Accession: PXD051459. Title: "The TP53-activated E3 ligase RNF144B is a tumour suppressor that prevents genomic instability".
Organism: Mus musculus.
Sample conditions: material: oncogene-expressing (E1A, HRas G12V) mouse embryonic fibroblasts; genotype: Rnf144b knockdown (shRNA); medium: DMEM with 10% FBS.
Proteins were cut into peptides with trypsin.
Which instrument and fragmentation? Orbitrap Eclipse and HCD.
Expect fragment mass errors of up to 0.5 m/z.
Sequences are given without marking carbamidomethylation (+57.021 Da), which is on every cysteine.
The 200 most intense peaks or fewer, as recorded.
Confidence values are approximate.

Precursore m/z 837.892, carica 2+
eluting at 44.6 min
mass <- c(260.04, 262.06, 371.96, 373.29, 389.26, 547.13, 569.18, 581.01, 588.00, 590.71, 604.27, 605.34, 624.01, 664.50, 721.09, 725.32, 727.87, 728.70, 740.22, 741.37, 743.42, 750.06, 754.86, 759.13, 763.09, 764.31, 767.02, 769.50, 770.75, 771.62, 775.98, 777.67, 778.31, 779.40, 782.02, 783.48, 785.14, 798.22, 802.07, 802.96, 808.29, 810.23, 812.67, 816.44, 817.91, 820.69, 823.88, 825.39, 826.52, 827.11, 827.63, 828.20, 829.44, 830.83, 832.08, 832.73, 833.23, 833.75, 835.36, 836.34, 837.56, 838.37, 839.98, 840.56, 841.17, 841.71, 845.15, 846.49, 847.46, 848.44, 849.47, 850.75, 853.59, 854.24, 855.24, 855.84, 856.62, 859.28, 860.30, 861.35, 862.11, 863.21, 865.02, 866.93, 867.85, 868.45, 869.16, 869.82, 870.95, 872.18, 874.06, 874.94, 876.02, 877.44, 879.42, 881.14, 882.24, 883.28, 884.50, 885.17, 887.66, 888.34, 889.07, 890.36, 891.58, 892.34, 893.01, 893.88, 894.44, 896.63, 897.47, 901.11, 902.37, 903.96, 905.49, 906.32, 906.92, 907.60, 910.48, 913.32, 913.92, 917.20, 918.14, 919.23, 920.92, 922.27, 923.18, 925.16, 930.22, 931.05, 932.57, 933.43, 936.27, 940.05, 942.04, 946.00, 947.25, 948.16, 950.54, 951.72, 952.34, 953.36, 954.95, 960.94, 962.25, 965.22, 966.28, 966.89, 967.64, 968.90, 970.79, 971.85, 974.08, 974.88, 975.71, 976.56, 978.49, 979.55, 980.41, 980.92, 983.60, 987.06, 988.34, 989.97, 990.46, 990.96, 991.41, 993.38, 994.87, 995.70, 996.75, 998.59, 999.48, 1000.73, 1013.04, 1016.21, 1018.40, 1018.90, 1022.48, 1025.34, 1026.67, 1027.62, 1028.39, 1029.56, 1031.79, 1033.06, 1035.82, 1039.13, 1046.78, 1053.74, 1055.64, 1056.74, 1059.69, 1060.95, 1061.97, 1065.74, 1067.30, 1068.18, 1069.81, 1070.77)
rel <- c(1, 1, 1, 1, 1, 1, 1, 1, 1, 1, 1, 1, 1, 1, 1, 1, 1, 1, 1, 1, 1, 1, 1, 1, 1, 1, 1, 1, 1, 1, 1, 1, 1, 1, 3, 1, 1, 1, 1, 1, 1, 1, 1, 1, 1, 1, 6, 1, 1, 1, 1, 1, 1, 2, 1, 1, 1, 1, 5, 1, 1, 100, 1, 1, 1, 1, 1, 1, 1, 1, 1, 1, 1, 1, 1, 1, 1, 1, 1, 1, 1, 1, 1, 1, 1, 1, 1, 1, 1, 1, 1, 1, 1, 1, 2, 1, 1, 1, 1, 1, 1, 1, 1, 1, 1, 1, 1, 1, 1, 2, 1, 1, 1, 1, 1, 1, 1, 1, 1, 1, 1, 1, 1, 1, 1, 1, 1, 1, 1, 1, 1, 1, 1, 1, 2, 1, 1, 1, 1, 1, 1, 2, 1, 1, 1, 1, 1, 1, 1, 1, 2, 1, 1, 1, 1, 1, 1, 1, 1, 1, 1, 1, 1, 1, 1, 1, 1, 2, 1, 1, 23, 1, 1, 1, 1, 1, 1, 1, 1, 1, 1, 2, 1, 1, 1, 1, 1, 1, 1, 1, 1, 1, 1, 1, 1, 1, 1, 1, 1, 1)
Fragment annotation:
778.31 y7
996.75 y9 +AF
604.27 y5-18
879.42 b10-18
605.34 y5-18 M+1
779.40 y7 M+1
Putative peptide: GFGGTAGMAFVGTVCSR
How sure: 70%
Precursor neutral mass: 1673.769 Da